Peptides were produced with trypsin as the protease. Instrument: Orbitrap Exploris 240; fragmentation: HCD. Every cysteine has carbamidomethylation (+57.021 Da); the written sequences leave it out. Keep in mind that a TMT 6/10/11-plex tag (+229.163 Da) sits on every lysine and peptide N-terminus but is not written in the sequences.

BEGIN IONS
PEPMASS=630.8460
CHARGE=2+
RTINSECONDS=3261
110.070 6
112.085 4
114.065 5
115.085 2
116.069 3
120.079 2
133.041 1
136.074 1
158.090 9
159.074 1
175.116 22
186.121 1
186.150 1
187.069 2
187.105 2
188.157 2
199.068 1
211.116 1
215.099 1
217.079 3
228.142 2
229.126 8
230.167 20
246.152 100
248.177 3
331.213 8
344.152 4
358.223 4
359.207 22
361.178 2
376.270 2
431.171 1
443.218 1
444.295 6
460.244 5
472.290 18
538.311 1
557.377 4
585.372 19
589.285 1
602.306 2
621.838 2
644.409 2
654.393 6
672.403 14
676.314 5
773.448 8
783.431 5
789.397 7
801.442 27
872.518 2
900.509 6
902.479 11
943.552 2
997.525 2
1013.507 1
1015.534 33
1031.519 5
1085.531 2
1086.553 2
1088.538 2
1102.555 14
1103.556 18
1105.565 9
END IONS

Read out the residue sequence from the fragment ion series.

The precursor m/z of 630.8460 at charge 2+ translates to a neutral mass of 1259.677 Da.

y series (read from the C-terminus; start 19.018, water plus a proton):
y1 175.116: +156.098 = R
y2 246.152: +71.036 = A
y3 361.178: +115.026 = D
y4 460.244: +99.066 = V
y5 589.285: +129.041 = E
y6 676.314: +87.029 = S
y7 789.397: +113.083 = L/I
y8 902.479: +113.082 = L/I
Mass difference, last y ion to MH+: 358.21 = E with the terminal +229.16

Starting from a proton (1.007), the b series reads from the N-terminus:
b1 359.207: +358.200 = E with the terminal +229.16
b2 472.290: +113.083 = L/I
b3 585.372: +113.082 = L/I
b4 672.403: +87.031 = S
b5 801.442: +129.039 = E
b6 900.509: +99.067 = V
b7 1015.534: +115.025 = D
Whole peptide (MH+, less water) minus the last b ion: 227.14 = a gap, perhaps A + R, or L/I + N, or Q + V

The peptide that matches is ELLSEVDAR, with a calculated mass of 1259.692 Da. Caveat: nothing in these steps tells L from I.

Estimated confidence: 0.99
Peak identities: y1 = 175.116, y2 = 246.152, y3 = 361.178, y4 = 460.244, y5 = 589.285, y6 = 676.314, y7 = 789.397, y8 = 902.479, b1 = 359.207, b2 = 472.290, b3 = 585.372, b4 = 672.403, b5 = 801.442, b6 = 900.509, b7 = 1015.534, y1-NH3 = 158.090, y2-H2O = 228.142, y2-NH3 = 229.126, y3-NH3 = 344.152, y4-NH3 = 443.218, b4-H2O = 654.393, b5-H2O = 783.431, b7-H2O = 997.525, a1 = 331.213, a2 = 444.295, a3 = 557.377, a4 = 644.409, a5 = 773.448, a6 = 872.518, p-H2O++ = 621.838, internal DA-CO = 159.074, internal DA = 187.069, internal VD-CO = 187.105, internal SE-H2O = 199.068, internal VD = 215.099, internal SE = 217.079, internal SEVD = 431.171, imm(R-NH3) = 112.085, intact tag = 230.167